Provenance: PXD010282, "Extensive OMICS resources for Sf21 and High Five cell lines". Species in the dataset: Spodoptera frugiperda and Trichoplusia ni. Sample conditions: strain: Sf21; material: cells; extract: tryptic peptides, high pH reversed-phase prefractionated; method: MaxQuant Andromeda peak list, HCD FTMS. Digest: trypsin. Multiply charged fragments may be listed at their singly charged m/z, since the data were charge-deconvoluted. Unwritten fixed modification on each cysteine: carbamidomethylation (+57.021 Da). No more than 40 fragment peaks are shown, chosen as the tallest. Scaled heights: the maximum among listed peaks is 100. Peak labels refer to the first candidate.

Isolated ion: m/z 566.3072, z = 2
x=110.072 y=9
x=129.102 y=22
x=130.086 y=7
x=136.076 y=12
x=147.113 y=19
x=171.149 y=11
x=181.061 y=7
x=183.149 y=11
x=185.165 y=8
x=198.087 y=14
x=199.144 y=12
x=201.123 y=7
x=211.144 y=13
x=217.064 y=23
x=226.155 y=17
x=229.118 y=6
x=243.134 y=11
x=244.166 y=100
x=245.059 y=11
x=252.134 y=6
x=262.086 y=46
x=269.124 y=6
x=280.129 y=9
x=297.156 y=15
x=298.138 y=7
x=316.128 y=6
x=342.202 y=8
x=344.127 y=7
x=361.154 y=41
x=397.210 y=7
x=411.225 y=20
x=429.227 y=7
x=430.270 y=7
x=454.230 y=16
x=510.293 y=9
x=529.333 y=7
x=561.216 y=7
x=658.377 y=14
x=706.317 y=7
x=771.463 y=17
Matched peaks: y1 +K 147.113 | y2 +P 244.166 | y4 +SV 430.270 | y5 +V 529.333 | y6 +E 658.377 | y7 +I 771.463 | b2 +M[+15.9949]N 262.086 | b3 +V 361.154 | y1-18 129.102 | y1-17 130.086 | y2-18 226.155 | b2-64 198.087 | b2-17 245.059 | b3-64 297.156 | b3-17 344.127 | int(EV-28) 201.123 | int(EV) 229.118 | int(IE) 243.134 | int(VIE) 342.202
Call: M[+15.9949]NVIEVSVPK
Assignment confidence: near certain
Competing matches: none found
Mods: oxidation on M1 | Elemental formula: C49H86N12O16S | Explained intensity: 64% | Measured neutral mass: 1130.600 Da